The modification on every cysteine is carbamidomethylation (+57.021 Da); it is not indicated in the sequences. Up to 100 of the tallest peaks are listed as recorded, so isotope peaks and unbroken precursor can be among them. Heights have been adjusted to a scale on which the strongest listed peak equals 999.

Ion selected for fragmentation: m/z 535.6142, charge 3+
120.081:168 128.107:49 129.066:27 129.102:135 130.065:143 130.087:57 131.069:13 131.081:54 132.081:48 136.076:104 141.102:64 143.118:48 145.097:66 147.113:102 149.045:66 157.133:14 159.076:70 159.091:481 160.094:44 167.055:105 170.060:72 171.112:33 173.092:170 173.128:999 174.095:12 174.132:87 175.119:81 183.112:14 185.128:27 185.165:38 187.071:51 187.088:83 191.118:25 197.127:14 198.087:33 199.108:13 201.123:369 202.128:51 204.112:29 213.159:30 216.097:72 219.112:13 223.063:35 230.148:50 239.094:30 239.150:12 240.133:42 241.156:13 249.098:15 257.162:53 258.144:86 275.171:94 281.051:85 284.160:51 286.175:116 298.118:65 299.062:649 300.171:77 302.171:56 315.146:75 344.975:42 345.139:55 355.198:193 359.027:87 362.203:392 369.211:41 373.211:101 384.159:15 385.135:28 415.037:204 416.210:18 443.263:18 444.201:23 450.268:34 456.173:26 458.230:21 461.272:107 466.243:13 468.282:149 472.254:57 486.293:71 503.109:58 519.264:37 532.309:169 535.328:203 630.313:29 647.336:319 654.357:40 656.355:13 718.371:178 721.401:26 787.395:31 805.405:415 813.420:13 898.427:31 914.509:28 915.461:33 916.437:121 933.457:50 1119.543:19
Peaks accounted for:
  147.113 y1
  275.171 y2
  362.203 y3
  461.272 y4
  532.309 y5
  647.336 y6
  718.371 y7
  805.405 y8
  933.457 y9
  1119.543 y10
  201.123 b2
  302.171 b3
  373.211 b4
  486.293 b5
  129.102 y1-H2O
  130.087 y1-NH3
  257.162 y2-H2O
  258.144 y2-NH3
  173.092 y3-NH3++
  443.263 y4-H2O
  630.313 y6-NH3
  787.395 y8-H2O
  915.461 y9-H2O
  916.437 y9-NH3
  458.230 y9-H2O++
  183.112 b2-H2O
  284.160 b3-H2O
  355.198 b4-H2O
  468.282 b5-H2O
  654.357 b6-H2O
  173.128 a2
  131.081 internal-SA-CO
  143.118 internal-AV-CO
  157.133 internal-AL-CO
  159.076 internal-SA
  171.112 internal-AV
  185.128 internal-AL
  187.071 internal-AD
  198.087 internal-QS-H2O
  216.097 internal-QS
  286.175 internal-TAL
  300.171 internal-LW
  315.146 internal-WQ
  345.139 internal-SADA
  472.254 internal-TALW
  159.091 immonium W
  160.094 immonium W iso1
  174.132 a2 iso1
  202.128 b2 iso1
Best candidate: TVTALWQSADAVSQK (confidence 99%)
Modifications: none
Calculated mass: 1603.8206 Da
Mass error: +0.1 ppm
Explained intensity: 66%
Bonds covered: 13 of 14
Precursor neutral mass: 1603.821 Da
Residues whose order the peaks leave open: T1-V2

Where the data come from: This sample is of Verticillium dahliae JR2 origin. Sample conditions: strain: JR2; material: mycelium; medium: simulated xylem medium; time: 2 days; extract: GFP pull-down eluate. Cleaved with trypsin. Instrument: Q Exactive HF. Charge deconvolution was applied to those fragments whose charge was readable.